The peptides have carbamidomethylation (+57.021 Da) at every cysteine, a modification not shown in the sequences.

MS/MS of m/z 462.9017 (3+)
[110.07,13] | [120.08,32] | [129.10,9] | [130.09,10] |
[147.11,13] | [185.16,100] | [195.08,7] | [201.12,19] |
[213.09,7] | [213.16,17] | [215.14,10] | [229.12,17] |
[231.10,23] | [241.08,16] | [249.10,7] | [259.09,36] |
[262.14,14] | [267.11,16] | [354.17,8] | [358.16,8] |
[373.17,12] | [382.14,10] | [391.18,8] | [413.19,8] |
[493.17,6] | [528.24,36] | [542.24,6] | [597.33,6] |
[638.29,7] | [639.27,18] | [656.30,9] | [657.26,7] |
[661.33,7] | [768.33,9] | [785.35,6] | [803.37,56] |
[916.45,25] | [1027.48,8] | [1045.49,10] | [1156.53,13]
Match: LVEEIFQHEDK [0.99]
Elemental formula: C62H95N15O21; Precursor error: +0.4 ppm; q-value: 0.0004; Observed mass: 1385.683 Da
Peaks accounted for: {"147.11": "y1", "262.14": "y2", "391.18": "y3", "528.24": "y4", "656.30": "y5", "803.37": "y6", "916.45": "y7", "1045.49": "y8", "213.16": "b2", "129.10": "y1-H2O", "130.09": "y1-NH3", "373.17": "y3-H2O", "638.29": "y5-H2O", "639.27": "y5-NH3", "785.35": "y6-H2O", "1027.48": "y8-H2O", "1156.53": "y9-H2O", "185.16": "a2", "201.12": "internal-VE-CO", "229.12": "internal-VE", "231.10": "internal-EE-CO", "241.08": "internal-EE-H2O", "249.10": "internal-HE-H2O", "259.09": "internal-EE", "267.11": "internal-HE", "358.16": "internal-VEE", "382.14": "internal-HED", "413.19": "internal-FQH", "542.24": "internal-FQHE", "110.07": "immonium H", "120.08": "immonium F"}

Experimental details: Species in the dataset: Spodoptera frugiperda and Trichoplusia ni. Sample details: strain: Sf21; material: cells; extract: tryptic peptides, high pH reversed-phase prefractionated; method: MaxQuant Andromeda peak list, HCD FTMS. Proteins were digested with trypsin. These are deconvoluted peaks, so an ion of higher charge, the precursor included, can appear at its 1+ m/z.